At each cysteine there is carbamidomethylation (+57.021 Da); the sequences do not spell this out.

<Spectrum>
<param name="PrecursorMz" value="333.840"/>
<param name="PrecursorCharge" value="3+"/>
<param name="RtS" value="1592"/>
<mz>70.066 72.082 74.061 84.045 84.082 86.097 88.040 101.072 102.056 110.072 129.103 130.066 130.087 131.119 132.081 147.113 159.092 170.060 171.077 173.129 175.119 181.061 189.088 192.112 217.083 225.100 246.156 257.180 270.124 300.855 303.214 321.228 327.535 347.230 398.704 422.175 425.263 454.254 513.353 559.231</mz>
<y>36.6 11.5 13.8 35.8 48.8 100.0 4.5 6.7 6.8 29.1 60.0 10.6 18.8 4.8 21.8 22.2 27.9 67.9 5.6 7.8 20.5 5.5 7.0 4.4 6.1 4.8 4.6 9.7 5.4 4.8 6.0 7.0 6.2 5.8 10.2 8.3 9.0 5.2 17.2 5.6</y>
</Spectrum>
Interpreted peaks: 147.113 -> y1; 74.061 -> y1++; 347.230 -> y3; 129.103 -> y1-H2O; 130.087 -> y1-NH3; 398.704 -> y7-NH3++; 84.045 -> imm Q-NH3; 84.082 -> imm K-NH3; 86.097 -> imm L/I; 101.072 -> imm Q; 110.072 -> imm H; 159.092 -> imm W
Top candidate: WQNSHSIK, favoured, 75%
Neutral mass: 998.498 Da

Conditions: The sample material stems from Mus musculus. Protein cleavage by trypsin. Spectra from Q Exactive, fragmentation method HCD.